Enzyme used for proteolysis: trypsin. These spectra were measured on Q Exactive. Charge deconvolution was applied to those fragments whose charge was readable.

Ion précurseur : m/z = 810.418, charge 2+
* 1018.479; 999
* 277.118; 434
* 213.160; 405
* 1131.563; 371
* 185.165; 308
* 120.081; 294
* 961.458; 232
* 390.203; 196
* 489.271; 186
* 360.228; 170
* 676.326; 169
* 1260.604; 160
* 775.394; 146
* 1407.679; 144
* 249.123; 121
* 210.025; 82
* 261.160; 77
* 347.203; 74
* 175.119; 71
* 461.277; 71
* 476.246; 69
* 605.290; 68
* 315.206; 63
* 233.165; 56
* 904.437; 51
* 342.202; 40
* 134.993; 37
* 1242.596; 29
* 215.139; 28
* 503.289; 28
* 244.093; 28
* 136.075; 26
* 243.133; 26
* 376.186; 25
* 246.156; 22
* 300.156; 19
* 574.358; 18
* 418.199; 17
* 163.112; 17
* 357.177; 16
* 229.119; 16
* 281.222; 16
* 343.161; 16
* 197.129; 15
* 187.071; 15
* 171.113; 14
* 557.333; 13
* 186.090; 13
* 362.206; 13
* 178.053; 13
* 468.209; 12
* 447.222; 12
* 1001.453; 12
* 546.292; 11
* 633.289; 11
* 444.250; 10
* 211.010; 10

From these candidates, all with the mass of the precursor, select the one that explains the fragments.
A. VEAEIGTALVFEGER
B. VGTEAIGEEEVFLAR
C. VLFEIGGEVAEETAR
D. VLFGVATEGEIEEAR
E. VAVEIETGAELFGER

Answer: C, VLFEIGGEVAEETAR. A count of matched b and y ions gives 3 for A, 2 for B, 16 for C, 6 for D and 2 for E.

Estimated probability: 99%
Assigned peaks: imm F at 120.08, internal-IG at 171.11, y1 at 175.12, a2 at 185.17, internal-GE at 187.07, b2 at 213.16, internal-EI-CO at 215.14, internal-EV at 229.12, internal-LF-CO at 233.17, internal-EI at 243.13, internal-GGE at 244.09, y2 at 246.16, internal-FE-CO at 249.12, internal-LF at 261.16, internal-FE at 277.12, internal-EIG at 300.16, internal-GGEV at 343.16, y3 at 347.20, internal-EIGG at 357.18, b3 at 360.23, internal-LFE at 390.20, internal-FEIG at 447.22, a4 at 461.28, y4 at 476.25, b4 at 489.27, internal-LFEI at 503.29, y5 at 605.29, y6 at 676.33, y7 at 775.39, y8 at 904.44, y9 at 961.46, y10-NH3 at 1001.45, y10 at 1018.48, y11 at 1131.56, y12-H2O at 1242.60, y12 at 1260.60, y13 at 1407.68